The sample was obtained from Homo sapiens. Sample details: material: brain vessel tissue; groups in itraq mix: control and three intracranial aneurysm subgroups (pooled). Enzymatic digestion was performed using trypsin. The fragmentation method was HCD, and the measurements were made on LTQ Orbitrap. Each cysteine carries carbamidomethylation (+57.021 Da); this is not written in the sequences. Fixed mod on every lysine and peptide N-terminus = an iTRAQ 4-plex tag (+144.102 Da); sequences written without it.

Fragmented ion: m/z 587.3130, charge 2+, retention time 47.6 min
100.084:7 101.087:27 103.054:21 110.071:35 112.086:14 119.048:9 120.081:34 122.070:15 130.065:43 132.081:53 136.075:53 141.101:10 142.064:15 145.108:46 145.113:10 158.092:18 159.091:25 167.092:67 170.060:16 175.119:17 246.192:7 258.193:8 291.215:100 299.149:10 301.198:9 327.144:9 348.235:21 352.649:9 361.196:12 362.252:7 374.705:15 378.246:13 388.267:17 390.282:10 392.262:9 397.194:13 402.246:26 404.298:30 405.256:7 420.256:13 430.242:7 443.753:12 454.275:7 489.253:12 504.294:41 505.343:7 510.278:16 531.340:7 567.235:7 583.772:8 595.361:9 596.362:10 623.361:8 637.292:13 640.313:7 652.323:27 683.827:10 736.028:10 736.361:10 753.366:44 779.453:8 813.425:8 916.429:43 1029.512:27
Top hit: IYTYQWR
Est. probability: 0.99
Modifications: only the fixed ones; Molecular formula: C54[13C]3H80N13[15N]O13; Error: +1.2 ppm; Share of listed intensity explained: 30%; From protein: Nidogen-1 (NID1, P14543); Residues: 604-610; Species: Homo sapiens; Observed mass: 1172.611 Da
Interpreted peaks:
100.084 7 unassigned
101.087 27 unassigned
103.054 21 unassigned
110.071 35 unassigned
112.086 14 imm(R-NH3)
119.048 9 unassigned
120.081 34 unassigned
122.070 15 unassigned
130.065 43 unassigned
132.081 53 unassigned
136.075 53 imm(Y)
141.101 10 unassigned
142.064 15 unassigned
145.108 46 whole tag
145.113 10 unassigned
158.092 18 y1-NH3
159.091 25 imm(W)
167.092 67 unassigned
170.060 16 unassigned
175.119 17 y1
246.192 7 unassigned
258.193 8 b1
291.215 100 unassigned
299.149 10 unassigned
301.198 9 unassigned
327.144 9 unassigned
348.235 21 unassigned
352.649 9 unassigned
361.196 12 y2
362.252 7 unassigned
374.705 15 unassigned
378.246 13 unassigned
388.267 17 unassigned
390.282 10 unassigned
392.262 9 unassigned
397.194 13 unassigned
402.246 26 unassigned
404.298 30 unassigned
405.256 7 unassigned
420.256 13 unassigned
430.242 7 unassigned
443.753 12 unassigned
454.275 7 unassigned
489.253 12 y3
504.294 41 b3-H2O
505.343 7 unassigned
510.278 16 unassigned
531.340 7 unassigned
567.235 7 unassigned
583.772 8 unassigned
595.361 9 unassigned
596.362 10 unassigned
623.361 8 unassigned
637.292 13 unassigned
640.313 7 unassigned
652.323 27 y4
683.827 10 unassigned
736.028 10 unassigned
736.361 10 unassigned
753.366 44 y5
779.453 8 unassigned
813.425 8 b5
916.429 43 y6
1029.512 27 unassigned